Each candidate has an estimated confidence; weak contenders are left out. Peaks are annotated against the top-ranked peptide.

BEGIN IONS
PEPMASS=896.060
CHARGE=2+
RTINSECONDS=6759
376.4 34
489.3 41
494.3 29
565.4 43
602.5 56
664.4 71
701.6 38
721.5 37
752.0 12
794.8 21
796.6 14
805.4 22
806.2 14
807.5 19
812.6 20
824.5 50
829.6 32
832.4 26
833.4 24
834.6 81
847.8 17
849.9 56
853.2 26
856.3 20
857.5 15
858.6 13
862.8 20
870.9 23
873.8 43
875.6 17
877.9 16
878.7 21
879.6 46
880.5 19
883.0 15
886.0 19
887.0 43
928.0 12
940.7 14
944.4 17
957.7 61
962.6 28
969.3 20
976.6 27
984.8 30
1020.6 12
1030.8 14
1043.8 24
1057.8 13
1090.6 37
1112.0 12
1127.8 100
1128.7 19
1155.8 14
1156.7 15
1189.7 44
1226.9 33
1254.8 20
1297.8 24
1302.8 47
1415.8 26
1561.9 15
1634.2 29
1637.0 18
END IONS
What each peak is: y(1)+ (376.4) | y(2)+ (489.3) | y(3)+ (602.5) | y(4)+ (701.6) | y(5)+ (829.6) | y(6)+ (957.7) | y(8)+ (1127.8) | y(9)+ (1226.9) | y(10)+ (1297.8) | b(2)+ (494.3) | b(3)+ (565.4) | b(4)+ (664.4) | b(5)+ (721.5) | b(6)+ (834.6) | b(7)+ (962.6) | b(8)+ (1090.6) | b(9)+ (1189.7) | b(10)+ (1302.8) | b(11)+ (1415.8) | y(5)-NH3+ (812.6) | y(6)-NH3+ (940.7) | precursor-H2O++ (887.0) | y(8)+ 13C (1128.7)
Top hit: [TMT6plex]-TYAVGIQQVLLK[TMT6plex] (secure)
Chemical formula: C78[13C]8H145N17[15N]2O21; Monoisotopic mass: 1790.1072 Da; Bond coverage: 10 of 11; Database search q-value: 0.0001; Organism: Homo sapiens; Observed mass: 1790.105 Da

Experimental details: Origin (species): Homo sapiens. The sample: fraction: 5. Protease for the digest: trypsin. The fragmentation method was CID, and the measurements were made on Orbitrap Fusion Lumos. MS2 resolution: low (0.5 m/z tolerance).